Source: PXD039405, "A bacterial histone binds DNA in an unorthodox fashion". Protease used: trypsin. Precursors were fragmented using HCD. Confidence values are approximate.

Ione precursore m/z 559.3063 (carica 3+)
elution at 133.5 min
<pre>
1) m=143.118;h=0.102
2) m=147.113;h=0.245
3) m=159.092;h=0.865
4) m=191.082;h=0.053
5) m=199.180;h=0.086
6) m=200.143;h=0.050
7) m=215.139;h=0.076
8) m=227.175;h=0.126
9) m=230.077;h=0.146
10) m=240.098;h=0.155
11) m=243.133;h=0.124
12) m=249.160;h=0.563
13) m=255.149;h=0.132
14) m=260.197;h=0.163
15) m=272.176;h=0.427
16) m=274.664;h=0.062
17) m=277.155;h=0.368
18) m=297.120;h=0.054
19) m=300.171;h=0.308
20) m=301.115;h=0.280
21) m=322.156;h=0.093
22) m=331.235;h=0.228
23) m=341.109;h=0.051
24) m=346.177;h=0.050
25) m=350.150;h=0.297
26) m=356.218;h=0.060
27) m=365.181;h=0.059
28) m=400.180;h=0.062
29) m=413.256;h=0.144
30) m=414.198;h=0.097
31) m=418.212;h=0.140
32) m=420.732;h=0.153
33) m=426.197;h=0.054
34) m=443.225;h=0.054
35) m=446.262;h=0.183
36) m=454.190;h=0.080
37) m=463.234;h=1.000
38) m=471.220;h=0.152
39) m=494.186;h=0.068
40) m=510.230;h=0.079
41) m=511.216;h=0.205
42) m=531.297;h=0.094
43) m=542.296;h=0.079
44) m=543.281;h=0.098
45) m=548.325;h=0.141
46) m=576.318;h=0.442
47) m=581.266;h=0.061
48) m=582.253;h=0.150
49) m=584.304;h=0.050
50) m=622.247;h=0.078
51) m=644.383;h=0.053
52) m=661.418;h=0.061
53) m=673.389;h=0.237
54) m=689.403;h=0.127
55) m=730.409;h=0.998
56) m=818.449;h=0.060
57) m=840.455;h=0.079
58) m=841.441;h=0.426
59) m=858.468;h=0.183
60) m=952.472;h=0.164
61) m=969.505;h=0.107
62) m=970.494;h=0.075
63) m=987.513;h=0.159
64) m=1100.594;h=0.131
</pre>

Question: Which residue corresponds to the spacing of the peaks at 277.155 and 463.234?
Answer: The residue mass of tryptophan (W) is 186.079, which matches the gap of 186.079.

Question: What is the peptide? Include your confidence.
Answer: LYWLLEQGLNDAIK (confident, 99%)

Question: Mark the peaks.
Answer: 147.113 is y1; 159.092 is immonium W; 199.180 is int. LL-CO; 215.139 is int. LE-CO; 227.175 is int. LL; 230.077 is int. ND; 243.133 is int. LE; 249.160 is a2; 260.197 is y2; 272.176 is int. WL-CO; 277.155 is b2; 300.171 is int. WL; 301.115 is int. NDA; 322.156 is int. YW-CO; 331.235 is y3; 350.150 is int. YW; 356.218 is int. LLE; 400.180 is int. GLND; 413.256 is int. WLL; 414.198 is int. LNDA; 420.732 is y8-H2O²⁺; 446.262 is y4; 463.234 is b3; 542.296 is y5-H2O; 543.281 is y5-NH3; 548.325 is a4; 576.318 is b4; 673.389 is y6; 689.403 is b5; 730.409 is y7; 818.449 is b6; 840.455 is y8-H2O; 841.441 is y8-NH3; 858.468 is y8; 969.505 is y9-H2O; 970.494 is y9-NH3; 987.513 is y9; 1100.594 is y10